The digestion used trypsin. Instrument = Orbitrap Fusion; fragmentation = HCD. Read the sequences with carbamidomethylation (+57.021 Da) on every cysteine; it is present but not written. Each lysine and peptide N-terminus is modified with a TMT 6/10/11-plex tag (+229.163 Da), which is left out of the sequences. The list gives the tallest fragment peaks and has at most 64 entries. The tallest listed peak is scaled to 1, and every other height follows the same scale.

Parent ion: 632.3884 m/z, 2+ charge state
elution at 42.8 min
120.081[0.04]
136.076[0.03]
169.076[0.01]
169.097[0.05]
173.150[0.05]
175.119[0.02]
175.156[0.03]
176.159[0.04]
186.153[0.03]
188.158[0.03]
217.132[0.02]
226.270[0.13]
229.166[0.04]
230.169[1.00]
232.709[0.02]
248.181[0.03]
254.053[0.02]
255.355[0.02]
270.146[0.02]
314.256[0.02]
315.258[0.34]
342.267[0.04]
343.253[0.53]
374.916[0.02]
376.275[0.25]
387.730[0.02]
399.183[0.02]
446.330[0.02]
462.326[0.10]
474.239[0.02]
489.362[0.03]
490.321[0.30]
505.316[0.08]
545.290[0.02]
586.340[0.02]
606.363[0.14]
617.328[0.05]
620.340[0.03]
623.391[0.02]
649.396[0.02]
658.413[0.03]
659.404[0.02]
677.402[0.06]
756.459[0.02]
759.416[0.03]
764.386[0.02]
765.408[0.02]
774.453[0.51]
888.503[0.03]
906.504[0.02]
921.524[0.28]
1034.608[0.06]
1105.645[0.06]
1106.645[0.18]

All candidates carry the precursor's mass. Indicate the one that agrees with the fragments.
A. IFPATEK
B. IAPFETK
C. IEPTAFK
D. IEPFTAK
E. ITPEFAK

IFPATEK, candidate A.

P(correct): 99%
Assignments:
376.275 y1+
505.316 y2+
606.363 y3+
677.402 y4+
774.453 y5+
387.730 y5++
921.524 y6+
343.253 b1+
490.321 b2+
658.413 b4+
888.503 b6+
315.258 a1+
462.326 a2+
169.097 int. PA
270.146 int. PAT
399.183 int. PATE
120.081 Imm-F
230.169 cleaved tag